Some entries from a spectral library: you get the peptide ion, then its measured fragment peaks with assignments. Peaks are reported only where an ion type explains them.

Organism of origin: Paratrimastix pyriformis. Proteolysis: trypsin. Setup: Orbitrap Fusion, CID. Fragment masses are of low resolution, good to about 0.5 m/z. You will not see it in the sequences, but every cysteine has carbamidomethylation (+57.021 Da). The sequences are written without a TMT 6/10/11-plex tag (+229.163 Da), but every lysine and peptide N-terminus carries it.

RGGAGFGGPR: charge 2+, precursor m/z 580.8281
272.2 : 3 [y2]
425.3 : 2 [b2-H2O]
533.2 : 3 [y5]
572.2 : 100 [precursor-H2O^2]
718.2 : 3 [y8]
Posterior probability: 98%

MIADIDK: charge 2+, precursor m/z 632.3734
333.2 : 10 [a1]
359.3 : 4 [y1-NH3]
361.3 : 31 [b1]
376.3 : 100 [y1]
377.1 : 4 [y1 13C]
446.3 : 6 [a2]
473.3 : 3 [y2-H2O]
474.3 : 36 [b2]
491.3 : 15 [y2]
517.3 : 2 [a3]
545.3 : 24 [b3]
604.4 : 75 [y3]
605.3 : 5 [y3 13C]
623.4 : 23 [precursor-H2O^2]
660.3 : 86 [b4]
661.4 : 5 [b4 13C]
719.4 : 21 [y4]
773.5 : 10 [b5]
790.4 : 41 [y5]
791.5 : 2 [y5 13C]
888.6 : 99 [b6]
903.6 : 38 [y6]
Posterior probability: 99%

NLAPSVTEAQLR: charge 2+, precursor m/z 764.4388
316.3 : 4 [a1]
344.2 : 23 [b1]
429.3 : 12 [a2]
457.2 : 33 [b2]
458.4 : 3 [b2 13C]
487.3 : 20 [y4]
500.5 : 6 [a3]
511.3 : 2 [b3-NH3]
528.3 : 59 [b3]
529.4 : 3 [b3 13C]
712.6 : 4 [b5]
713.5 : 2 [b5 13C]
717.2 : 8 [y6]
755.8 : 40 [precursor-H2O^2]
793.5 : 4 [b6-H2O]
811.4 : 7 [b6]
903.5 : 3 [y8]
912.6 : 3 [b7]
1000.7 : 100 [y9]
1023.7 : 2 [b8-H2O]
1041.7 : 15 [b8]
1071.8 : 42 [y10]
1112.7 : 4 [b9]
1184.7 : 12 [y11]
1185.6 : 2 [y11 13C]
1240.8 : 5 [b10]
1353.9 : 5 [b11]
Posterior probability: 99%

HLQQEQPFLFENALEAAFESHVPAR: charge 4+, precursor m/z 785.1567
343.3 : 10 [y3]
367.2 : 7 [b1]
368.7 : 21 [b4^2]
433.4 : 18 [b5^2]
442.0 : 15 [y4]
480.3 : 10 [b2]
497.3 : 58 [b6^2]
608.3 : 20 [b3]
609.3 : 6 [b3 13C]
676.2 : 17 [b9^2]
716.1 : 100 [y19^3]
749.3 : 9 [b10^2]
756.7 : 7 [y14^2]
821.3 : 18 [y15^2]
865.4 : 8 [b5]
894.7 : 34 [y16^2]
950.9 : 13 [y17^2]
993.5 : 25 [b6]
994.4 : 17 [b6 13C]
1024.9 : 10 [y18^2]
1073.0 : 17 [y19^2]
Posterior probability: 99%

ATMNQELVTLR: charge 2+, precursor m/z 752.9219
273.3 : 7 [a1]
288.4 : 3 [y2]
301.3 : 15 [b1]
372.3 : 6 [y3-NH3]
374.2 : 4 [a2]
389.2 : 7 [y3]
402.3 : 14 [b2]
488.3 : 6 [y4]
505.3 : 3 [a3]
533.3 : 15 [b3]
601.4 : 46 [y5]
647.3 : 15 [b4]
744.1 : 100 [precursor-H2O^2]
775.3 : 15 [b5]
858.5 : 10 [y7]
876.5 : 7 [a6]
887.4 : 4 [b6-NH3]
904.5 : 58 [b6]
905.6 : 6 [b6 13C]
955.5 : 3 [y8-NH3]
972.6 : 21 [y8]
1017.5 : 33 [b7]
1018.6 : 5 [b7 13C]
1103.9 : 23 [y9]
1116.7 : 38 [b8]
1117.5 : 4 [b8 13C]
1199.8 : 9 [b9-H2O]
1204.8 : 47 [y10]
1217.7 : 14 [b9]
1312.8 : 13 [b10-H2O]
1330.8 : 8 [b10]
Posterior probability: 99%

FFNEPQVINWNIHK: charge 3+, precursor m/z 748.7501
257.3 : 10 [y2^2]
370.6 : 7 [y4^2]
376.4 : 41 [y1]
463.8 : 13 [y5^2]
495.3 : 7 [y2-H2O]
513.3 : 100 [y2]
514.4 : 24 [y2 13C]
521.0 : 19 [y6^2]
524.3 : 8 [b2]
546.5 : 39 [b7^2]
602.9 : 7 [b8^2]
638.3 : 15 [b3]
739.4 : 21 [y10^2 or a4]
740.3 : 47 [y4]
741.4 : 11 [y4 13C]
742.9 : 7 [precursor-H2O^3]
767.4 : 53 [b4]
768.4 : 33 [b4 13C]
866.7 : 25 [b12^2]
926.7 : 30 [y5]
927.7 : 12 [y5 13C]
935.3 : 25 [b13^2]
992.5 : 29 [b6]
993.5 : 20 [b6 13C]
1040.7 : 31 [y6]
1041.8 : 17 [y6 13C]
1091.6 : 28 [b7]
1092.6 : 24 [b7 13C]
1153.9 : 11 [y7]
1154.8 : 10 [y7 13C]
1204.8 : 21 [b8]
1318.9 : 17 [b9]
1319.9 : 12 [b9 13C]
Posterior probability: 99%